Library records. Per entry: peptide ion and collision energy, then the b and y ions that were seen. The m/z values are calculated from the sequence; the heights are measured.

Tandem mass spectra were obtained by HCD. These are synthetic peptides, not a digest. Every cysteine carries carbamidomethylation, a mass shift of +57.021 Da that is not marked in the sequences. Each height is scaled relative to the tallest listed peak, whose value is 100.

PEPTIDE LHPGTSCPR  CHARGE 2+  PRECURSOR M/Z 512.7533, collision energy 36
251.150 = 44 [b2]
272.172 = 3 [y2]
387.682 = 4 [y7^2]
620.282 = 2 [y5]
677.304 = 8 [y6]
774.356 = 100 [y7]

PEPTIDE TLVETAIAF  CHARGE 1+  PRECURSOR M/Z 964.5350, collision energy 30
215.139 = 85 [b2]
314.207 = 49 [b3]
443.250 = 33 [b4]
544.298 = 20 [b5]
615.335 = 100 [b6]
728.419 = 22 [b7]

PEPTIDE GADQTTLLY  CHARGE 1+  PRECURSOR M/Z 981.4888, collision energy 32
129.066 = 11 [b2]
182.081 = 4 [y1]
244.093 = 100 [b3]
372.151 = 29 [b4]
473.199 = 26 [b5]
574.247 = 17 [b6]
687.331 = 17 [b7]
800.415 = 4 [b8]